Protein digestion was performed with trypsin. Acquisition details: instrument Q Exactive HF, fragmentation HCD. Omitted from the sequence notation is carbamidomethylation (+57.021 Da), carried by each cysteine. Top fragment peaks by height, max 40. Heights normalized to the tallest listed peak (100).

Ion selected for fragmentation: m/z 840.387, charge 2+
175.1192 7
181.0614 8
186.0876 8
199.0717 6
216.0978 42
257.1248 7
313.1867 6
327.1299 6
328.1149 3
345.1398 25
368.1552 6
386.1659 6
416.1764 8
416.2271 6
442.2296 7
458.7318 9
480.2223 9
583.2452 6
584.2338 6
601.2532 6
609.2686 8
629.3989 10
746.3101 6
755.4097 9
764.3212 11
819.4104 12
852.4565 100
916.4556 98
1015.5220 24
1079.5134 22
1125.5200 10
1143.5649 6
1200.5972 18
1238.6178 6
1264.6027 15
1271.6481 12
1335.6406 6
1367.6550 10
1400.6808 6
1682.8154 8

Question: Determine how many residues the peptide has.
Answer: Peptide length = 15 residues.

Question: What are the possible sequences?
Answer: SQEAGQYPPIESAM(ox)R
Est. probability: 99%

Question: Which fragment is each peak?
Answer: 175.1192: y1, 186.0876: int. GQ, 199.0717: b2-NH3, 216.0978: b2, 257.1248: int. AGQ, 327.1299: b3-H2O, 328.1149: b3-NH3, 345.1398: b3, 386.1659: int. QEAG, 416.1764: b4, 416.2271: y4-CH4SO, 458.7318: y8++, 480.2223: y4, 583.2452: b6-H2O, 584.2338: b6-NH3, 601.2532: b6, 609.2686: y5, 746.3101: b7-H2O, 755.4097: y7-CH4SO, 764.3212: b7, 819.4104: y7, 852.4565: y8-CH4SO, 916.4556: y8, 1015.5220: y9-CH4SO, 1079.5134: y9, 1200.5972: y11-CH4SO, 1264.6027: y11, 1335.6406: y12, 1400.6808: y13-CH4SO

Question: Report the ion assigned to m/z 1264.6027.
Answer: m/z 1264.6027 represents y11, namely the last 11 residues (GQYPPIESAMR), charge 1+.

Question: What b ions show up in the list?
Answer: b2, b3, b4, b6 and b7.

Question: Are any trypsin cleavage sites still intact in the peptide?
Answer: No, none.

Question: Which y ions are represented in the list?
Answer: y1, y4, y5, y7, y8, y9, y11 and y12.